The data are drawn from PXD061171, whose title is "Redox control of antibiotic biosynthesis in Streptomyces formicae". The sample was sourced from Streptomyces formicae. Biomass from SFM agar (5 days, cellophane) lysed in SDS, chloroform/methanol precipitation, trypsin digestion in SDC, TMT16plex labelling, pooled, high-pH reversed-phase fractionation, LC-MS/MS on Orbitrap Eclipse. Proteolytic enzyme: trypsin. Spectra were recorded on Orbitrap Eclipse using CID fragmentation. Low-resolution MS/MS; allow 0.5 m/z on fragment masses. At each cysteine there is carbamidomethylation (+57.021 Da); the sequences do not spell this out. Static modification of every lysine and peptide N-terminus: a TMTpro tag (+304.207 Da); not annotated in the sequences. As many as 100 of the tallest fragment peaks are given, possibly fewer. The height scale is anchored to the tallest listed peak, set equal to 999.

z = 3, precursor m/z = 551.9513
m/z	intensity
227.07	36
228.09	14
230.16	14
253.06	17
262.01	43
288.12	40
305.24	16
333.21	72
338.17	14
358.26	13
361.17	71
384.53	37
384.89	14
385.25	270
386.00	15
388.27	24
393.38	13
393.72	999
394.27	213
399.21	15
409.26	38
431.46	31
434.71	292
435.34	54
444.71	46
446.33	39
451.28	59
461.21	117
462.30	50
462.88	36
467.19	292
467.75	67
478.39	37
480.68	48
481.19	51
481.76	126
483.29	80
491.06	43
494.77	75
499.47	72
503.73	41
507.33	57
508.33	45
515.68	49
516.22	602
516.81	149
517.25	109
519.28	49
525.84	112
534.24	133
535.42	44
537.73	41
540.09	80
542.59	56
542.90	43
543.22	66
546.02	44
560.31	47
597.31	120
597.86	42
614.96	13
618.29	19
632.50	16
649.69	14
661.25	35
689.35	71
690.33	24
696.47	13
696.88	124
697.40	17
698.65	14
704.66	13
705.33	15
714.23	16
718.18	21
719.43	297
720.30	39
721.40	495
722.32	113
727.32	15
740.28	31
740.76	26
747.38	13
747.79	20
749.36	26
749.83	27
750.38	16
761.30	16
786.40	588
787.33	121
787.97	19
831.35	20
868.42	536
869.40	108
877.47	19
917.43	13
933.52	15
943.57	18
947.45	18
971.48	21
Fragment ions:
333.21: y3
393.72: y7++
434.71: b5++
461.21: y4
462.30: y4 isotope
467.19: y8++
507.33: a2
597.31: b8++
689.35: y6
690.33: y6 isotope
696.88: b10++
721.40: b4
722.32: b4 isotope
786.40: y7
787.33: y7 isotope
868.42: b5
869.40: b5 isotope
Peptide matches:
1) TEGEFPEVQASR, probability 99%
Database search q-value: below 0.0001; Protein match: OmpR/PhoB-type domain-containing protein (KY5_3514, A0A291QA76); Position in protein: 23-34; Measured neutral mass: 1652.832 Da